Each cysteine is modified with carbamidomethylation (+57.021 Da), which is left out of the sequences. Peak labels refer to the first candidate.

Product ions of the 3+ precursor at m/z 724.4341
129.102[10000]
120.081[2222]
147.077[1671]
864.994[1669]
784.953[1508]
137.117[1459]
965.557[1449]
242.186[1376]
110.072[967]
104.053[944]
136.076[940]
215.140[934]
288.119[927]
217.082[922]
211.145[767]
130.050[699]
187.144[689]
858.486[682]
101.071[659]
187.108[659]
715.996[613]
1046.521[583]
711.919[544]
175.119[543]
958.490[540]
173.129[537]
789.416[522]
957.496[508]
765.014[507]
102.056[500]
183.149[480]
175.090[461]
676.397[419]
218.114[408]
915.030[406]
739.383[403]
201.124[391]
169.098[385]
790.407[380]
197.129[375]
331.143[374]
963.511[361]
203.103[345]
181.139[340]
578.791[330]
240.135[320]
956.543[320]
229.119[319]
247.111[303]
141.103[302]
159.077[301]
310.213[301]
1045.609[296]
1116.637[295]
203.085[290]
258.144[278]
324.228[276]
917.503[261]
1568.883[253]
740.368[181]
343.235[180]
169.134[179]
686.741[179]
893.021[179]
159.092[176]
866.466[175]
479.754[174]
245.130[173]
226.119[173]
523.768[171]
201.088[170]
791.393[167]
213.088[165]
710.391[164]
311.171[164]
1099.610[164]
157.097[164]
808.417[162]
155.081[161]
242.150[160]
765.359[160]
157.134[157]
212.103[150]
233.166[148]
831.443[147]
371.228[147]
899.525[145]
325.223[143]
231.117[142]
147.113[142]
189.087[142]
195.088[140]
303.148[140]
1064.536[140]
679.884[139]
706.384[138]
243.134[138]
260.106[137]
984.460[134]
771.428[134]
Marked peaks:
* 147.077 = y1+
* 218.114 = y2+
* 789.416 = y7+
* 917.503 = y8+
* 1045.609 = y9+
* 1116.637 = y10+
* 679.884 = y12++
* 1568.883 = y14+
* 784.953 = y14++
* 858.486 = y15++
* 915.030 = y16++
* 965.557 = y17++
* 686.741 = y18+++
* 242.186 = b2+
* 343.235 = b3+
* 130.050 = y1-NH3+
* 201.088 = y2-NH3+
* 1099.610 = y10-NH3+
* 956.543 = y17-H2O++
* 325.223 = b3-H2O+
* 324.228 = int PLI
* 101.071 = immonium Q
* 102.056 = immonium E
* 120.081 = immonium F
Peptide call: IKTLFPLIEAKKKDQVTAQ
Conf.: 99%
Chemical formula: C100H171N25O28
Calculated mass: 2170.2725 Da
Precursor error: +3.6 ppm
Explained intensity: 28%
Bond coverage: 12 of 18
From protein: X-ray repair cross-complementing protein 5 (XRCC5, P13010)
Location: 533-551
Species: Homo sapiens
Precursor neutral mass: 2170.280 Da

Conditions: The sample material stems from Homo sapiens. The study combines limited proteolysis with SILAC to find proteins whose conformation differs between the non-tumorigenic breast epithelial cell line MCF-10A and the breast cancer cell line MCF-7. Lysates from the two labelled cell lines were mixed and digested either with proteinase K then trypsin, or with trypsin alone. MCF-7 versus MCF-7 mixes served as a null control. Sample conditions: material: cell lysate; method: SILAC, Q Exactive; silac pair: MCF-10A vs MCF-7. Fragmentation: HCD.